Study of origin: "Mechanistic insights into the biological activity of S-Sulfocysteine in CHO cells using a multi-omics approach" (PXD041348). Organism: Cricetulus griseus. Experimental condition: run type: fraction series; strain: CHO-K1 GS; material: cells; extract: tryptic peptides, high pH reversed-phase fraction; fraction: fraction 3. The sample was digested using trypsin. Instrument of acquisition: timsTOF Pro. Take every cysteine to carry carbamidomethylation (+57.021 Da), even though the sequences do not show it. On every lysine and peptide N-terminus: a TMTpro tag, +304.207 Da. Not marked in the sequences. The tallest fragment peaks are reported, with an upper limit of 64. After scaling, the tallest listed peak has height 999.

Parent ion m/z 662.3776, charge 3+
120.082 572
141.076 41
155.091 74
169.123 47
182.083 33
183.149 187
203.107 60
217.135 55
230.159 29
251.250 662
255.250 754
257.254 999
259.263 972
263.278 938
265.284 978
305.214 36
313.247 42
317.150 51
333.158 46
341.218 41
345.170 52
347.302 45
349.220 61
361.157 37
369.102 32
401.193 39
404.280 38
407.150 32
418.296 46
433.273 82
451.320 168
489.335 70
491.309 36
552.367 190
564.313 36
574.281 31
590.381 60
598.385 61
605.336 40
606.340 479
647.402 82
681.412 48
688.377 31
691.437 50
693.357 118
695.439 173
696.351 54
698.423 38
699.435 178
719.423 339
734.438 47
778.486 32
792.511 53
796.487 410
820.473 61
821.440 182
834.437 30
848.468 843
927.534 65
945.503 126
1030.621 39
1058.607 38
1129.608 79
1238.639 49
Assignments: {"451.320": "y1 +K", "552.367": "y2 +T", "699.435": "y3 +F", "796.487": "y4 +P", "927.534": "y5 +M", "404.280": "b1 +V", "491.309": "b2 +S", "606.340": "b3 +D", "719.423": "b4 +I", "848.468": "b5 +E", "1058.607": "b7 +PI", "341.218": "y3-H2O²⁺", "778.486": "y4-H2O", "820.473": "a5", "120.082": "imm(F)", "305.214": "cleaved tag"}
Possible identities:
- VSDIEPIMPFTK: 99%
Theoretical neutral mass: 1984.1200 Da
Share of listed intensity explained: 31%
Cleavages seen: 10 of 11
Neutral mass: 1984.111 Da